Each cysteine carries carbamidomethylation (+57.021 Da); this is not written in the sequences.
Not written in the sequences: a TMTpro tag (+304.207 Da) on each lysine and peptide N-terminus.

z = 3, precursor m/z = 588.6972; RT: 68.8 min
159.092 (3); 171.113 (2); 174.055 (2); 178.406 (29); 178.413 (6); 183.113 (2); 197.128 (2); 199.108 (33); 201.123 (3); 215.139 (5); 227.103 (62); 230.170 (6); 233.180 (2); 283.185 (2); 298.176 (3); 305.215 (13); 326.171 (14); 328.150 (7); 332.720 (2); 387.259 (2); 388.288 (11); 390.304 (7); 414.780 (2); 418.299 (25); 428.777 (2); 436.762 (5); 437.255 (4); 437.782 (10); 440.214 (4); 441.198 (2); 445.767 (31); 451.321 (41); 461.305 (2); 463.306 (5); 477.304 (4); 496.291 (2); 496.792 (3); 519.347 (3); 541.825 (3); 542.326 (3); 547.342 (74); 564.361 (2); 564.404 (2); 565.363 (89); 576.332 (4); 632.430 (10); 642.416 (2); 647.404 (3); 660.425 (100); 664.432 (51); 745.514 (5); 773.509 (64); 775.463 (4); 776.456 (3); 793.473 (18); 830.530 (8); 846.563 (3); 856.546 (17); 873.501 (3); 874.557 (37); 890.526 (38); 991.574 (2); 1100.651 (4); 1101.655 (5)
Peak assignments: 451.321 is y1 +K; 565.363 is y2 +N; 283.185 is y2²⁺; 664.432 is y3 +V; 332.720 is y3²⁺; 793.473 is y4 +E; 890.526 is y5 +P; 445.767 is y5²⁺; 991.574 is y6 +T; 496.291 is y6²⁺; 418.299 is b1 +I; 547.342 is b2 +E; 660.425 is b3 +I; 773.509 is b4 +L; 874.557 is b5 +T; 1100.651 is b7 +PE; 647.404 is y3-NH3; 775.463 is y4-H2O; 873.501 is y5-NH3; 436.762 is y5-H2O²⁺; 437.255 is y5-NH3²⁺; 642.416 is b3-H2O; 856.546 is b5-H2O; 390.304 is a1; 519.347 is a2; 632.430 is a3; 745.514 is a4; 846.563 is a5; 171.113 is TP-CO internal; 197.128 is LT-H2O internal; 199.108 is TP internal; 215.139 is LT internal; 227.103 is PE internal; 326.171 is PEV internal; 328.150 is TPE internal; 440.214 is PEVN internal; 305.215 is intact tag; 1101.655 is b7 isotope
Interpretation: IEILTPEVNK
How sure: 99%
Mods: only the fixed ones | Elemental formula: C68[13C]14H140N14[15N]4O23 | Mass error: +0.4 ppm | Intensity explained: 87% | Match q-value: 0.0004 | Protein: Pre-mRNA-splicing factor 18 (PRPF18, Q99633) | Precursor neutral mass: 1763.070 Da

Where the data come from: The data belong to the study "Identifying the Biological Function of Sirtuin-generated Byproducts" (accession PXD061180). The sample under study is from Homo sapiens. Sample conditions: strain: HCT116; material: cell lysate; extract: soluble fraction after 48-58 °C heat gradient; multiplexed treatments: water control, O-acetyl-ADP-ribose, ADP-ribose, nicotinamide, NAD, AMP (1 mM each). Protease for the digest: trypsin. Mass spectrometer Orbitrap Fusion Lumos, fragmentation HCD.